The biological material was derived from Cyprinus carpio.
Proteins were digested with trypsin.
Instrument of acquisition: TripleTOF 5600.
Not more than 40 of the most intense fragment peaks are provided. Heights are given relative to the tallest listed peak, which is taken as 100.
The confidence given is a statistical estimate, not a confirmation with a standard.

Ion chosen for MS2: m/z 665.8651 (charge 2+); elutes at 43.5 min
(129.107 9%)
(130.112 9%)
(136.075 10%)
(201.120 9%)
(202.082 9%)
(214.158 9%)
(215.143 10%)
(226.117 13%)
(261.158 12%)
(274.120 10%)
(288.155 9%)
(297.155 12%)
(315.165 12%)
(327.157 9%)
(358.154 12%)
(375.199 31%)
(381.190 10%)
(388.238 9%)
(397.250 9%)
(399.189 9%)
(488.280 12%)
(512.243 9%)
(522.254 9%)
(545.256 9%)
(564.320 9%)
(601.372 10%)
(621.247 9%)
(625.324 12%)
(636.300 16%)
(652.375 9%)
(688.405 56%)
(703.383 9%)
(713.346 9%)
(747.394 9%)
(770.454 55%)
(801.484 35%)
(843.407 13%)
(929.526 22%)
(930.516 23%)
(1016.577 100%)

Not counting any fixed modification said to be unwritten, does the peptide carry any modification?
None to report.

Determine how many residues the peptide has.
It has 13 residues.

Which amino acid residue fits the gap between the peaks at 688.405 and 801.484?
A difference of 113.079 is observed; it matches leucine or isoleucine (L/I), residue mass 113.084.

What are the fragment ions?
261.158  y3
375.199  y4
488.280  y5
601.372  y6
688.405  y7
801.484  y8
929.526  y9
1016.577  y10
202.082  b2
315.165  b3
297.155  b3-H2O
512.243  b5-H2O
625.324  b6-H2O
713.346  b7-NH3
288.155  internal-SIS

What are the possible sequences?
1. NSISQISILNGGK (90%)

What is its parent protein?
Actin-related protein 2/3 complex subunit (arpc1b, A0A8C1WET0), residues 324 to 336 (other genes whose proteins hold it: 1).

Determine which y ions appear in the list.
y3, y4, y5, y6, y7, y8, y9 and y10.